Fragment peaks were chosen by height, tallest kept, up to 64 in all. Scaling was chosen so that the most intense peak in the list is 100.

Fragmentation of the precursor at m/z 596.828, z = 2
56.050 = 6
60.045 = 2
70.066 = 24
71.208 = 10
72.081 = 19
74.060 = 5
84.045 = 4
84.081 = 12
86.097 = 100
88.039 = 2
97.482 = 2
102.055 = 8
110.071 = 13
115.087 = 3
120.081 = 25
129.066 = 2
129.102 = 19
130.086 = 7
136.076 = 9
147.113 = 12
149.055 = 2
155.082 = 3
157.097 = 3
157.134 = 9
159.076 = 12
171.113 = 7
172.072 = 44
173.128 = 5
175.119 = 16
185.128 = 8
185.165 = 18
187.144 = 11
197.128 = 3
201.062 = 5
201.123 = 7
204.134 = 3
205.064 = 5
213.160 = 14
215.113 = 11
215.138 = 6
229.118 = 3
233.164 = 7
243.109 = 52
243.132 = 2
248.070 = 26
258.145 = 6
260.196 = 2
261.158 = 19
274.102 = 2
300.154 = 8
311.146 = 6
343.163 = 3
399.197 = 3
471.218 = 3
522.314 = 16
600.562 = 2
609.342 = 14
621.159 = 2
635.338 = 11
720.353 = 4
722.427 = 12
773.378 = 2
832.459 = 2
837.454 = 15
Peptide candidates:
#1 [+43.0058]-GAALDLSPLHR, probability 80%
Measured neutral mass: 1191.641 Da
Interpreted peaks:
  60.045 imm S
  70.066 imm P
  86.097 imm L/I
  88.039 imm D
  110.071 imm H
  157.134 int. AL-28
  172.072 b2
  173.128 int. LS-28
  175.119 y1
  185.128 int. AL
  201.123 int. LS
  215.113 a3
  229.118 int. LD
  243.109 b3
  300.154 int. ALD
  471.218 b5
  522.314 y4
  609.342 y5
  722.427 y6
  837.454 y7

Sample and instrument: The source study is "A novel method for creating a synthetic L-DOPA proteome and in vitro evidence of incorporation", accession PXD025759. Sample: Homo sapiens. Sample conditions: strain: SH-SY5Y; material: cell lysate tryptic digest (pooled, untreated cells); treatment: tyrosinase conversion; dose: tyrosinase:peptide 2:1. Enzymatic digestion was performed using trypsin. The instrument was Q Exactive.